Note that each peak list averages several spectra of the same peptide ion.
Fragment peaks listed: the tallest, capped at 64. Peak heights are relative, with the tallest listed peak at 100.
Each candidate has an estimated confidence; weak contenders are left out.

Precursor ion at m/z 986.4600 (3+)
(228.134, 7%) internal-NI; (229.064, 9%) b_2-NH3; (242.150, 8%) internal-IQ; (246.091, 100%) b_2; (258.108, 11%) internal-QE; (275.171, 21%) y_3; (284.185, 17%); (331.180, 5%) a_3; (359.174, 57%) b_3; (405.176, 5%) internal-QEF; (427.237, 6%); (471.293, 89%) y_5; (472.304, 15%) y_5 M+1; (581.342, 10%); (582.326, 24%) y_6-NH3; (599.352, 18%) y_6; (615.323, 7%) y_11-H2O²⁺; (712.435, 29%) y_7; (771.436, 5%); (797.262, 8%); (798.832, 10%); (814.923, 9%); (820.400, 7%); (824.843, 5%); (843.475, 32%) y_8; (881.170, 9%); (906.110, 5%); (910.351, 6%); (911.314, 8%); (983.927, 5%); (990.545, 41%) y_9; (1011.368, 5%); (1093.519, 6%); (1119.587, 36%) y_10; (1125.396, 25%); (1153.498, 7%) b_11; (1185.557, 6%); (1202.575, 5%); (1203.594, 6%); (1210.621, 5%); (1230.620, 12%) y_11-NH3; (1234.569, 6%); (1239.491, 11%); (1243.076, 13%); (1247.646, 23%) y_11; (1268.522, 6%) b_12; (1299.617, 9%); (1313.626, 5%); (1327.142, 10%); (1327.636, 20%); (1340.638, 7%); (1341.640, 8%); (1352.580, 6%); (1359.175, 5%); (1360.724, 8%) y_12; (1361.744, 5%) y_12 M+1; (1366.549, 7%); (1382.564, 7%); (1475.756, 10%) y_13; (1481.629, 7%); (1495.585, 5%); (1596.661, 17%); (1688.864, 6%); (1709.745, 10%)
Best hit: MNIIN[+0.9840]GGEHADN[+0.9840]N[+0.9840]VDIQEFMIQPVGAK (prob. 98%)
Chemical formula: C126H197N33O45S2 | Calculated monoisotopic mass: 2956.3583 Da | Intensity explained: 64% | From protein: Enolase (eno, P0A6P9) | Position in protein: 151-177 | Species: Escherichia coli | Residues the ladder does not order: M1-N2, I4-D11, N13-V14, P23-V24, G25-K27

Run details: Material from Escherichia coli was analysed. Fragmentation by HCD.